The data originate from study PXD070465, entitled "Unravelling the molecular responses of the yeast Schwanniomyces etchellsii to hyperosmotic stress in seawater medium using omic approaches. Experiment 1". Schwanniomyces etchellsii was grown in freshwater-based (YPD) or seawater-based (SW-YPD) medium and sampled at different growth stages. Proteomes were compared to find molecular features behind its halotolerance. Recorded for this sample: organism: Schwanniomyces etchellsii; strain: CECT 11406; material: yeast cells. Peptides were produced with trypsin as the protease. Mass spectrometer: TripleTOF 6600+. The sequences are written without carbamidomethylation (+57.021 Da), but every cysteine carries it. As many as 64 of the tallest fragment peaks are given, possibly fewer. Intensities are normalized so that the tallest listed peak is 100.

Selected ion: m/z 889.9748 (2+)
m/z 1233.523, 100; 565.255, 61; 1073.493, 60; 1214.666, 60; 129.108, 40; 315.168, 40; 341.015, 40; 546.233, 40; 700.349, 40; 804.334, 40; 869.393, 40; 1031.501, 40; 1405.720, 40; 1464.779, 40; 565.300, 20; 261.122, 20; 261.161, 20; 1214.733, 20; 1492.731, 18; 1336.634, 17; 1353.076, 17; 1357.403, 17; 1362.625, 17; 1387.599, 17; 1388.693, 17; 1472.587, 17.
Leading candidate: GEKYSPQQIGGFILNK (90%)
Calculated mass: 1777.9363 Da
Share of listed intensity explained: 35%
Bonds covered: 5 of 15
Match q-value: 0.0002
Measured neutral mass: 1777.935 Da
Order not shown by the fragments: G1-K3, Y4-S5, P6-I9, G10-I13, N15-K16
Matched peaks:
565.26: b5
1214.67: y11
315.17: b3
1031.50: b9
1405.72: b13
1464.78: y13
261.16: y2
1388.69: b13-17